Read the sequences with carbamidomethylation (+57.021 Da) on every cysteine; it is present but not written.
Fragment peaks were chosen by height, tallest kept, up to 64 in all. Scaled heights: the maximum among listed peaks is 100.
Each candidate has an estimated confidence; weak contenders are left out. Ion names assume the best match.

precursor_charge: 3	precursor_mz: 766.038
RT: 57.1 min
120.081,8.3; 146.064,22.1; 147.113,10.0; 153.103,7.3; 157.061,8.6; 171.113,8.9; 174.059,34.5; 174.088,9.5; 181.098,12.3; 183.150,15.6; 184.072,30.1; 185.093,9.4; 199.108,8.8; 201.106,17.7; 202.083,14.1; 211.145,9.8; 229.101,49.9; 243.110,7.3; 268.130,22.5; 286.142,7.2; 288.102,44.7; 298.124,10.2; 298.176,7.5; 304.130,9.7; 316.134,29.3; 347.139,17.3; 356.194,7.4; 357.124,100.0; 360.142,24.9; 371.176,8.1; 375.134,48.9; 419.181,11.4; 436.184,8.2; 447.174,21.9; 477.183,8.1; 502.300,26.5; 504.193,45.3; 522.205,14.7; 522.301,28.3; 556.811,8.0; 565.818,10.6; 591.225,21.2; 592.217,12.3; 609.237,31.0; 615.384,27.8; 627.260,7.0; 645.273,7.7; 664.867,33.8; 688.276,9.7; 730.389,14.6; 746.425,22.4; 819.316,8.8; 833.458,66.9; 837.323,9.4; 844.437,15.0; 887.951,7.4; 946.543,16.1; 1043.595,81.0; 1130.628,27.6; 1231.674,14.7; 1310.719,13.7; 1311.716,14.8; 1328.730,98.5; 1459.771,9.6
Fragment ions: 147.113 y1 | 502.300 y4 | 615.384 y5 | 746.425 y6 | 833.458 y7 | 946.543 y8 | 1043.595 y9 | 522.301 y9^2+ | 1130.628 y10 | 565.818 y10^2+ | 1231.674 y11 | 1328.730 y12 | 664.867 y12^2+ | 1459.771 y13 | 730.389 y13^2+ | 844.437 y15^2+ | 887.951 y16^2+ | 174.059 b1 | 288.102 b2 | 375.134 b3 | 522.205 b4 | 609.237 b5 | 837.323 b7 | 556.811 y10-H2O^2+ | 1310.719 y12-H2O | 357.124 b3-H2O | 504.193 b4-H2O | 591.225 b5-H2O | 688.276 b6-H2O | 819.316 b7-H2O | 146.064 a1 | 347.139 a3 | 171.113 int. PT-CO | 174.088 int. NS-CO | 181.098 int. PT-H2O | 183.150 int. PL-CO | 184.072 int. NS-H2O | 185.093 int. SP | 199.108 int. PT | 201.106 int. PM-CO | 202.083 int. NS | 211.145 int. PL | 229.101 int. PM | 243.110 int. NQ | 268.130 int. PTS-H2O | 286.142 int. PTS | 298.124 int. SPM-H2O | 298.176 int. SPL | 316.134 int. SPM | 356.194 int. INQ | 360.142 int. PMM | 436.184 int. NSFS | 447.174 int. SPMM | 645.273 int. PMMPTS | 120.081 immonium F | 1311.716 y12-H2O isotope
Leading candidate: (ac)-MNSFSPMMPTSPLSMINQIK
Match confidence: confident
Alternatives: none in contention
Modified residues: acetylation on the N-terminus | Elemental formula: C99H162N24O30S4 | Explained intensity: 95% | Bonds covered: 16 of 19 | Source protein: Sorting nexin-7 (SNX7, Q9UNH6) | Residues: 3-22 | Organism: Homo sapiens | Observed mass: 2295.092 Da | Order not shown by the fragments: P6-M7, N17-I19

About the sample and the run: The sample is from Homo sapiens. Fragmentation method: HCD.